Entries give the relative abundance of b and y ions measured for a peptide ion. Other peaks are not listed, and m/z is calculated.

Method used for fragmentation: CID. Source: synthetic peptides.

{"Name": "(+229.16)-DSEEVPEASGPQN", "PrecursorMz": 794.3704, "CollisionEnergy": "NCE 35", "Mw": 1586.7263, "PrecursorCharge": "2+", "data": [[345.20, 3, "b1"], [358.17, 11, "y3"], [415.19, 12, "y4"], [432.23, 2, "b2"], [502.23, 13, "y5"], [561.27, 7, "b3"], [573.26, 11, "y6"], [690.31, 100, "b4"], [789.38, 2, "b5"], [799.36, 27, "y8"], [886.44, 1, "b6"], [898.43, 6, "y9"], [1015.48, 16, "b7"], [1027.47, 2, "y10"], [1086.52, 26, "b8"], [1173.55, 20, "b9"], [1230.57, 11, "b10"]]}

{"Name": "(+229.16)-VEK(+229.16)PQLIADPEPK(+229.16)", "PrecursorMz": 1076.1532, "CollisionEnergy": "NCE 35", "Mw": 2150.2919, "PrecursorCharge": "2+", "data": [[376.28, 3, "y1"], [458.28, 1, "b2"], [473.33, 45, "y2"], [699.42, 76, "y4"], [726.94, 4, "b9^2"], [814.45, 3, "y5"], [815.54, 13, "b3"], [839.99, 2, "b11^2"], [847.52, 4, "y11^2"], [885.49, 2, "y6"], [912.59, 2, "b4"], [998.57, 4, "y7"], [1040.65, 2, "b5"], [1153.73, 4, "b6"], [1266.82, 7, "b7"], [1336.77, 7, "y10"], [1337.86, 7, "b8"], [1452.88, 100, "b9"], [1678.98, 9, "b11"]]}

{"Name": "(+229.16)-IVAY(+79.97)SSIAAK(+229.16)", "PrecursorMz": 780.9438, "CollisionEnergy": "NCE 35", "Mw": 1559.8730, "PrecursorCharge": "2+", "data": [[343.25, 78, "b1"], [376.28, 49, "y1"], [442.32, 64, "b2"], [447.31, 47, "y2"], [513.36, 25, "b3"], [518.35, 68, "y3"], [609.82, 4, "y9^2"], [631.43, 19, "y4"], [718.47, 21, "y5"], [756.39, 22, "b4"], [805.50, 30, "y6"], [843.42, 8, "b5"], [930.45, 8, "b6"], [1043.54, 15, "b7"], [1048.53, 22, "y7"], [1114.57, 41, "b8"], [1119.56, 84, "y8"], [1185.61, 34, "b9"], [1218.63, 100, "y9"]]}

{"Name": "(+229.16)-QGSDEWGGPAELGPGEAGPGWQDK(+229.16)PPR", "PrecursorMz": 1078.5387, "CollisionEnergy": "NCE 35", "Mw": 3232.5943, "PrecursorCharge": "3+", "data": [[358.23, 8, "b1"], [363.74, 100, "y4^2"], [369.22, 13, "y3"], [415.25, 4, "b2"], [421.26, 3, "y5^2"], [485.29, 3, "y6^2"], [502.28, 6, "b3"], [578.33, 2, "y7^2"], [617.31, 57, "b4"], [655.36, 34, "y9^2"], [683.88, 21, "y10^2"], [719.39, 42, "y11^2"], [726.48, 81, "y4"], [746.35, 45, "b5"], [783.91, 7, "y12^2"], [812.43, 6, "y13^2"], [841.51, 13, "y5"], [860.95, 55, "y14^2"], [889.46, 58, "y15^2"], [932.43, 33, "b6"], [946.00, 71, "y16^2"], [969.57, 17, "y6"], [989.45, 31, "b7"], [1010.53, 8, "y17^2"], [1046.04, 32, "y18^2"], [1046.47, 88, "b8"], [1094.57, 12, "y19^2"], [1123.08, 17, "y20^2"], [1143.53, 5, "b9"], [1151.59, 28, "y21^2"], [1155.65, 12, "y7"], [1212.67, 5, "y8"], [1214.56, 18, "b10"], [1244.63, 31, "y22^2"], [1309.72, 57, "y9"], [1343.61, 48, "b11"], [1366.74, 34, "y10"], [1410.18, 8, "y25^2"], [1433.20, 51, "b24^2"], [1437.78, 25, "y11"], [1438.69, 30, "y26^2"], [1456.69, 46, "b12"], [1513.71, 36, "b13"], [1530.25, 19, "b26^2"], [1566.82, 3, "y12"], [1610.76, 1, "b14"], [1623.84, 5, "y13"], [1667.79, 5, "b15"], [1720.90, 9, "y14"], [1777.92, 18, "y15"], [1796.83, 15, "b16"], [1867.87, 10, "b17"], [1891.00, 6, "y16"], [1924.89, 11, "b18"]]}

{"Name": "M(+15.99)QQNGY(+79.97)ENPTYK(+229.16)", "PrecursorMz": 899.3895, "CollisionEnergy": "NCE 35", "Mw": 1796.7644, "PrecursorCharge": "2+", "data": [[276.10, 1, "b2"], [376.28, 28, "y1"], [404.16, 4, "b3"], [490.77, 2, "y6^2"], [518.20, 6, "b4"], [539.34, 10, "y2"], [575.22, 2, "b5"], [612.28, 3, "y7^2"], [640.39, 5, "y3"], [697.81, 3, "y9^2"], [737.44, 47, "y4"], [761.84, 13, "y10^2"], [818.25, 20, "b6"], [825.87, 11, "y11^2"], [851.48, 100, "y5"], [947.30, 2, "b7"], [980.53, 13, "y6"], [1061.34, 18, "b8"], [1158.39, 2, "b9"], [1223.55, 7, "y7"], [1259.44, 2, "b10"], [1280.58, 8, "y8"], [1394.62, 7, "y9"], [1422.50, 7, "b11"], [1650.74, 2, "y11"]]}

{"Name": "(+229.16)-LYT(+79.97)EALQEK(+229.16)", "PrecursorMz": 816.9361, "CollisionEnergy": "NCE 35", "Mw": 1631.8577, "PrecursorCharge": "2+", "data": [[343.25, 21, "b1"], [376.28, 39, "y1"], [505.32, 24, "y2"], [506.32, 27, "b2"], [633.38, 29, "y3"], [645.81, 1, "y8^2"], [687.33, 5, "b3"], [746.46, 43, "y4"], [817.50, 1, "y5"], [887.41, 19, "b5"], [946.54, 100, "y6"], [1000.50, 18, "b6"], [1127.55, 5, "y7"], [1128.55, 12, "b7"], [1257.60, 13, "b8"], [1290.62, 6, "y8"]]}

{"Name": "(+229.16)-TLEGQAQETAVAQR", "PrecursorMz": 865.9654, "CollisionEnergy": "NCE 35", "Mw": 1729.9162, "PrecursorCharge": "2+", "data": [[303.18, 8, "y2"], [331.22, 16, "b1"], [374.21, 13, "y3"], [444.30, 21, "b2"], [473.28, 8, "y4"], [544.32, 14, "y5"], [573.34, 57, "b3"], [630.37, 11, "b4"], [645.37, 38, "y6"], [758.42, 41, "b5"], [774.41, 14, "y7"], [829.46, 29, "b6"], [902.47, 19, "y8"], [957.52, 22, "b7"], [973.51, 35, "y9"], [1086.56, 37, "b8"], [1101.56, 10, "y10"], [1158.59, 100, "y11"], [1187.61, 12, "b9"], [1258.65, 21, "b10"], [1287.63, 41, "y12"], [1357.72, 33, "b11"], [1400.71, 32, "y13"], [1428.75, 13, "b12"], [1556.81, 18, "b13"]]}

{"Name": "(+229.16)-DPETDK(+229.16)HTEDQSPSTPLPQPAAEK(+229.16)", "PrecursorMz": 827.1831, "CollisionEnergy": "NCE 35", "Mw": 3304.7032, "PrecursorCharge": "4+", "data": [[345.20, 2, "b1"], [372.73, 15, "y5^2"], [376.28, 4, "y1"], [436.76, 1, "y6^2"], [485.28, 46, "y7^2"], [505.32, 5, "y2"], [576.36, 8, "y3"], [590.35, 14, "y9^2"], [640.87, 2, "y10^2"], [647.39, 3, "y4"], [676.00, 1, "b14^3"], [709.68, 8, "b15^3"], [721.37, 1, "y18^3"], [732.92, 2, "y12^2"], [742.03, 2, "b16^3"], [744.45, 44, "y5"], [776.43, 1, "y13^2"], [779.73, 67, "b17^3"], [787.37, 2, "b5"], [812.08, 5, "b18^3"], [840.46, 1, "y14^2"], [854.76, 64, "b19^3"], [872.50, 1, "y6"], [887.11, 3, "b20^3"], [910.79, 10, "b21^3"], [912.48, 2, "y21^3"], [921.45, 3, "b12^2"], [934.47, 10, "b22^3"], [969.56, 18, "y7"], [977.49, 7, "b23^3"], [987.85, 3, "y23^3"], [1013.49, 2, "b14^2"], [1064.02, 9, "b15^2"], [1169.08, 100, "b17^2"], [1179.69, 3, "y9"], [1281.68, 27, "b7"]]}

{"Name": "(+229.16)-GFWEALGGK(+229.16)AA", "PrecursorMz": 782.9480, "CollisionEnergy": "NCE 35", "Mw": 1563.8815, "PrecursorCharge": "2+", "data": [[287.19, 12, "b1"], [434.26, 35, "b2"], [473.28, 1, "y8^2"], [518.35, 9, "y3"], [575.37, 26, "y4"], [620.34, 34, "b3"], [632.39, 100, "y5"], [702.91, 89, "b9^2"], [738.42, 50, "b10^2"], [745.48, 55, "y6"], [749.38, 92, "b4"], [816.51, 88, "y7"], [820.42, 80, "b5"], [933.50, 68, "b6"], [945.56, 44, "y8"], [990.52, 24, "b7"], [1047.55, 12, "b8"], [1131.64, 44, "y9"], [1278.70, 12, "y10"]]}

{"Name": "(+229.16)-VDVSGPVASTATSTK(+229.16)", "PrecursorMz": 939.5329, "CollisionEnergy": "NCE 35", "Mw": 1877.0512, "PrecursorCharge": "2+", "data": [[329.24, 17, "b1"], [376.28, 21, "y1"], [444.27, 100, "b2"], [462.76, 1, "y7^2"], [477.32, 11, "y2"], [543.33, 39, "b3"], [564.36, 21, "y3"], [596.34, 1, "y10^2"], [624.85, 2, "y11^2"], [630.37, 39, "b4"], [665.40, 33, "y4"], [687.39, 36, "b5"], [717.90, 3, "y13^2"], [736.44, 26, "y5"], [775.42, 1, "y14^2"], [784.44, 7, "b6"], [837.49, 32, "y6"], [883.51, 44, "b7"], [924.52, 64, "y7"], [954.55, 33, "b8"], [995.56, 42, "y8"], [1041.58, 16, "b9"], [1094.63, 5, "y9"], [1142.63, 10, "b10"], [1191.68, 58, "y10"], [1213.66, 19, "b11"], [1248.70, 62, "y11"], [1314.71, 12, "b12"], [1335.73, 85, "y12"], [1401.74, 6, "b13"], [1434.80, 64, "y13"], [1502.79, 10, "b14"], [1549.83, 33, "y14"]]}

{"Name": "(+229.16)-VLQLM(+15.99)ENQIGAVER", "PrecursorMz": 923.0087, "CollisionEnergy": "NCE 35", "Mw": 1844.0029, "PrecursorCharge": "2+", "data": [[304.16, 8, "y2"], [329.24, 61, "b1"], [386.72, 4, "y7^2"], [403.23, 14, "y3"], [442.32, 65, "b2"], [443.74, 8, "y8^2"], [474.27, 12, "y4"], [531.29, 65, "y5"], [570.38, 100, "b3"], [644.37, 37, "y6"], [683.47, 86, "b4"], [772.43, 22, "y7"], [830.50, 24, "b5"], [886.47, 80, "y8"], [959.54, 35, "b6"], [1015.52, 41, "y9"], [1073.59, 16, "b7"], [1162.55, 47, "y10"], [1201.64, 29, "b8"], [1275.64, 47, "y11"], [1314.73, 39, "b9"], [1371.75, 10, "b10"], [1403.69, 39, "y12"], [1442.79, 16, "b11"], [1516.78, 73, "y13"], [1541.86, 16, "b12"], [1670.90, 37, "b13"]]}

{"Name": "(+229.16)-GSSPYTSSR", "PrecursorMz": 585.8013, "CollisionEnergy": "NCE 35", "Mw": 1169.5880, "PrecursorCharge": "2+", "data": [[175.12, 23, "y1"], [262.15, 8, "y2"], [287.19, 15, "b1"], [349.18, 8, "y3"], [355.68, 3, "y6^2"], [374.22, 24, "b2"], [450.23, 13, "y4"], [461.26, 73, "b3"], [558.31, 20, "b4"], [613.29, 7, "y5"], [710.35, 52, "y6"], [721.37, 100, "b5"], [797.38, 27, "y7"], [822.42, 77, "b6"], [884.41, 25, "y8"], [909.45, 46, "b7"], [996.48, 58, "b8"]]}

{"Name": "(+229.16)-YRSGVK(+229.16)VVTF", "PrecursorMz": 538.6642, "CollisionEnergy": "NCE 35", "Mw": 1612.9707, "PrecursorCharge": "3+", "data": [[166.09, 2, "y1"], [267.13, 9, "y2"], [275.17, 6, "b2^2"], [318.69, 2, "b3^2"], [393.23, 1, "b1"], [411.77, 3, "y5^2"], [489.81, 100, "y7^2"], [575.36, 5, "b6^2"], [611.38, 4, "y9^2"], [624.90, 21, "b7^2"], [674.43, 15, "b8^2"], [693.39, 12, "b4"], [724.95, 7, "b9^2"], [822.53, 2, "y5"], [978.62, 2, "y7"], [1065.65, 2, "y8"]]}

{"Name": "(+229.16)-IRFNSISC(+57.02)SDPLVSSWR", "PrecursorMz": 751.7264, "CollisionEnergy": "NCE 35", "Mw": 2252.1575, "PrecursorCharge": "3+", "data": [[343.25, 2, "b1"], [361.20, 1, "y2"], [422.74, 2, "y7^2"], [424.25, 4, "b5^2"], [448.23, 2, "y3"], [480.80, 3, "b6^2"], [524.31, 4, "b7^2"], [535.26, 11, "y4"], [603.78, 1, "y10^2"], [604.33, 8, "b8^2"], [634.33, 12, "y5"], [646.42, 2, "b3"], [647.30, 4, "y11^2"], [703.84, 4, "y12^2"], [705.36, 100, "b10^2"], [753.88, 2, "b11^2"], [760.47, 2, "b4"], [804.38, 1, "y14^2"], [810.42, 11, "b12^2"], [844.47, 96, "y7"], [847.50, 4, "b5"], [859.96, 7, "b13^2"], [903.47, 3, "b14^2"], [946.99, 1, "b15^2"], [955.96, 2, "y16^2"], [959.49, 5, "y8"], [960.58, 7, "b6"], [1040.03, 2, "b16^2"], [1046.53, 5, "y9"], [1047.61, 6, "b7"], [1206.56, 2, "y10"], [1207.65, 2, "b8"], [1293.59, 4, "y11"], [1294.68, 3, "b9"], [1409.70, 4, "b10"]]}